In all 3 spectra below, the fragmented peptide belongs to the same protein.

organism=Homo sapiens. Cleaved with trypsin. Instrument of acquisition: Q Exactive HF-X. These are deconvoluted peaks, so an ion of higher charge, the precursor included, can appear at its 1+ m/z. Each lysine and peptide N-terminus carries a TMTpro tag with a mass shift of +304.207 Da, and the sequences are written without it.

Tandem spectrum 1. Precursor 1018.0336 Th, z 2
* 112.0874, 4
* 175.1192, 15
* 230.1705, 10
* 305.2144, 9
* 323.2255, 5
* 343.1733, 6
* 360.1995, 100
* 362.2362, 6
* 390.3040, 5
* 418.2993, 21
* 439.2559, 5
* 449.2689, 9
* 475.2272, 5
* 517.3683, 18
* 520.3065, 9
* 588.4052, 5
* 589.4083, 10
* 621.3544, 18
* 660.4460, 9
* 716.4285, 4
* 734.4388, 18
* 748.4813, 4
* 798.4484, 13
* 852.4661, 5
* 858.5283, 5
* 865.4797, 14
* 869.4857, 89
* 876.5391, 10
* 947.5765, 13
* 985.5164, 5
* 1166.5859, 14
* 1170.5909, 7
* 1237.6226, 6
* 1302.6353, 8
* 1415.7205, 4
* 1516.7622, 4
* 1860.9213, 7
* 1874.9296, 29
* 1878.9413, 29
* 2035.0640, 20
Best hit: GSATLMWDAPLLDGGAR [0.99]
Assigned peaks:
| m/z | ion |
|---|---|
| 112.0874 | Imm-R-NH3 |
| 175.1192 | y1 |
| 305.2144 | intact tag |
| 343.1733 | y4-NH3 |
| 360.1995 | y4 |
| 362.2362 | b1 |
| 439.2559 | int. PLLD |
| 449.2689 | b2 |
| 475.2272 | y5 |
| 520.3065 | b3 |
| 621.3544 | b4 |
| 716.4285 | b5-H2O |
| 734.4388 | b5 |
| 798.4484 | y8 |
| 852.4661 | y9-NH3 |
| 865.4797 | b6 |
| 869.4857 | y9 |
| 1166.5859 | b8 |
| 1170.5909 | y11 |
| 1237.6226 | b9 |
| 2035.0640 | precursor |

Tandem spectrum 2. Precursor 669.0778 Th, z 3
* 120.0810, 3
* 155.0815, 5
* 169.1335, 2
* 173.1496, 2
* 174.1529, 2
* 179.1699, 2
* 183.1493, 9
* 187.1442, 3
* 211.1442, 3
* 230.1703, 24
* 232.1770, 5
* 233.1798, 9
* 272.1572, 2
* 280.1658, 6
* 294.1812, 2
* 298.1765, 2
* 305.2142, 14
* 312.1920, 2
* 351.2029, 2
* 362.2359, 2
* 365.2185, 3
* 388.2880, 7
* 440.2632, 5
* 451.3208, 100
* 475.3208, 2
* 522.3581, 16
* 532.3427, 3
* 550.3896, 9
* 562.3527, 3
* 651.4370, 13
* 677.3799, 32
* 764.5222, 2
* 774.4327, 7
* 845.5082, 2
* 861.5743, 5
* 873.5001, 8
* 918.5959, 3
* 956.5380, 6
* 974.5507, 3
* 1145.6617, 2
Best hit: GLSDPVTIGPITVK [0.99]
Assigned peaks:
| m/z | ion |
|---|---|
| 155.0815 | int. GP |
| 183.1493 | int. PI-CO |
| 211.1442 | int. PI |
| 280.1658 | int. PVT-H2O |
| 294.1812 | int. PIT-H2O |
| 298.1765 | int. PVT |
| 305.2142 | intact tag |
| 312.1920 | int. PIT |
| 362.2359 | b1 |
| 451.3208 | y1 |
| 475.3208 | b2 |
| 550.3896 | y2 |
| 562.3527 | b3 |
| 651.4370 | y3 |
| 677.3799 | b4 |
| 764.5222 | y4 |
| 774.4327 | b5 |
| 845.5082 | a6 |
| 861.5743 | y5 |
| 873.5001 | b6 |
| 918.5959 | y6 |
| 956.5380 | b7-H2O |
| 974.5507 | b7 |

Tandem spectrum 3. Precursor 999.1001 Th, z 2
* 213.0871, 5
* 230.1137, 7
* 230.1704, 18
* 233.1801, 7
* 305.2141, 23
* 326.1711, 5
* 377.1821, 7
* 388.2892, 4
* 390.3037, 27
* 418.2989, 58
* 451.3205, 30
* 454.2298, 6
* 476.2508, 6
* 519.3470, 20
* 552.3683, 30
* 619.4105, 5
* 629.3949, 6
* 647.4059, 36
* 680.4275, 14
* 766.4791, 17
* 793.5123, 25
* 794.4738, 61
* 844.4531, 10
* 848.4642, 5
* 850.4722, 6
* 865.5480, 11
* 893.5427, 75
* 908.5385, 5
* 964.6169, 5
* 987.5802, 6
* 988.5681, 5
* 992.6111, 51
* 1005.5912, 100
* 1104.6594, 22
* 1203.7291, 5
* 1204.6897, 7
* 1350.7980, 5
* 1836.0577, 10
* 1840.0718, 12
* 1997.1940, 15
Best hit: ITQFVVPDLQTK [0.99]
Assigned peaks:
| m/z | ion |
|---|---|
| 213.0871 | int. PD |
| 230.1137 | int. TQ |
| 305.2141 | intact tag |
| 326.1711 | int. PDL |
| 377.1821 | int. TQF |
| 390.3037 | a1 |
| 418.2989 | b1 |
| 451.3205 | y1 |
| 454.2298 | int. PDLQ |
| 476.2508 | int. TQFV |
| 519.3470 | b2 |
| 552.3683 | y2 |
| 619.4105 | a3 |
| 629.3949 | b3-H2O |
| 647.4059 | b3 |
| 680.4275 | y3 |
| 766.4791 | a4 |
| 793.5123 | y4 |
| 794.4738 | b4 |
| 865.5480 | a5 |
| 893.5427 | b5 |
| 908.5385 | y5 |
| 964.6169 | a6 |
| 987.5802 | y6-H2O |
| 988.5681 | y6-NH3 |
| 992.6111 | b6 |
| 1005.5912 | y6 |
| 1104.6594 | y7 |
| 1203.7291 | y8 |
| 1204.6897 | b8 |
| 1350.7980 | y9 |
| 1997.1940 | precursor |

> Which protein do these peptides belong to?
Titin (TTN, Q8WZ42).